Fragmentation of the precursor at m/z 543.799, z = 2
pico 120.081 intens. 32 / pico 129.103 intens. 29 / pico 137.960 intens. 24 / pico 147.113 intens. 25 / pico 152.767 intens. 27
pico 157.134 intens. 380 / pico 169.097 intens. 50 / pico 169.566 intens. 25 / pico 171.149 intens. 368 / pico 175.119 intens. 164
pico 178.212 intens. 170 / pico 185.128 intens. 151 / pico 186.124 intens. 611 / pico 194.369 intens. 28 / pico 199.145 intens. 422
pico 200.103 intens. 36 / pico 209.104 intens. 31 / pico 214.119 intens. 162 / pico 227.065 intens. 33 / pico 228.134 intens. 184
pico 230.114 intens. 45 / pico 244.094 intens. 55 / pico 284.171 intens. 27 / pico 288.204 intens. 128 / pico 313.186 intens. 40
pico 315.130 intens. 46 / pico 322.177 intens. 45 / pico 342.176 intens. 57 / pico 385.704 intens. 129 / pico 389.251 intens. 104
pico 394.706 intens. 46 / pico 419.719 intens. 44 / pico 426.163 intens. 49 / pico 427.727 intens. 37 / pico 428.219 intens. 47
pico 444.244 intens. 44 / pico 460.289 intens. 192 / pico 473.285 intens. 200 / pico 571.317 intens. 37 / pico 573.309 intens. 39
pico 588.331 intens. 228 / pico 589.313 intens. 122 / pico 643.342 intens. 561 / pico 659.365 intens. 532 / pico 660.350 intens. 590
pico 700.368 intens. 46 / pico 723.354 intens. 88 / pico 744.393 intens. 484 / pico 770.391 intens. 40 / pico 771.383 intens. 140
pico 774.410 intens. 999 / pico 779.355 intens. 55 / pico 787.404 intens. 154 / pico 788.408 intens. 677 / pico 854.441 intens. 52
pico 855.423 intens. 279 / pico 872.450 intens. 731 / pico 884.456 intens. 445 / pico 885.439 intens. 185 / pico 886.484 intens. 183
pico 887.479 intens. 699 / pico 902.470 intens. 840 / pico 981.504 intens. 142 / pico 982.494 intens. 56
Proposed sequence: ALQDAQATLR
Confidence in the match: high, 99%
Alternatives: -
PTMs: none
Formula: C45H79N15O16
Calculated monoisotopic mass: 1085.5829 Da
Share of listed intensity explained: 30%
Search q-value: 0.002
Organism: Trichoplusia ni
Residues the ladder does not order: A1-L2, A5-Q6
Peak identities: y1 at 175.119, y2 at 288.204, y3 at 389.251, y4 at 460.289, y7 at 774.410, y8 at 902.470, b2 at 185.128, b3 at 313.186, b4 at 428.219, y5-NH3 at 571.317, y8-H2O at 884.456, y8-NH3 at 885.439, a2 at 157.134, int QDA at 315.130

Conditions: The study covers Spodoptera frugiperda and Trichoplusia ni. Experimental condition: strain: High Five; material: cells; extract: tryptic peptides, high pH reversed-phase prefractionated; method: MaxQuant Andromeda peak list, HCD FTMS. Cleaved with trypsin. Fragment m/z values are singly charged equivalents where a charge could be assigned, and as recorded otherwise.